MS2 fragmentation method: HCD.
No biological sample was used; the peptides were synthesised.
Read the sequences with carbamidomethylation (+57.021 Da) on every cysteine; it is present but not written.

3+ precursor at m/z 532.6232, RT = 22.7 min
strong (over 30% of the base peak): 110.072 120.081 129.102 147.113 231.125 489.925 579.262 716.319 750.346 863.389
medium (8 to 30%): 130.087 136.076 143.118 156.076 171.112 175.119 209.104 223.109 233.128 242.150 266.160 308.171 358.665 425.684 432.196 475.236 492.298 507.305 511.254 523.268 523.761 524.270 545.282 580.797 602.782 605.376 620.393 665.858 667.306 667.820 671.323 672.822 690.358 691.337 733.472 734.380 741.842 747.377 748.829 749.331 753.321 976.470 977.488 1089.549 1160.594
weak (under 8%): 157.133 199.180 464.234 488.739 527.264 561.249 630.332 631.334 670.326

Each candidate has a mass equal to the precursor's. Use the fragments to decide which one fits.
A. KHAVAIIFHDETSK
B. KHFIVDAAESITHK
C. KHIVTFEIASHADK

Select A (KHAVAIIFHDETSK).

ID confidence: very high, 99%
Matched peaks: H immonium at 110.072, F immonium at 120.081, y(1)-H2O at 129.102, y(1)-NH3 at 130.087, int AV-CO at 143.118, y(1) at 147.113, int AV at 171.112, int HA at 209.104, int AVA at 242.150, b(2) at 266.160, int HAV at 308.171, y(6)++ at 358.665, y(7)++ at 432.196, y(4) at 464.234, y(8)++ at 488.739, y(13)+++ at 489.925, b(5) at 507.305, y(9)++ at 545.282, y(5)-H2O at 561.249, y(5) at 579.262, y(10)++ at 580.797, b(6) at 620.393, y(11)++ at 630.332, b(11)++ at 631.334, y(12)++ at 665.858, y(6) at 716.319, b(7) at 733.472, y(13)++ at 734.380, y(7) at 863.389, y(8) at 976.470, y(9) at 1089.549, y(10) at 1160.594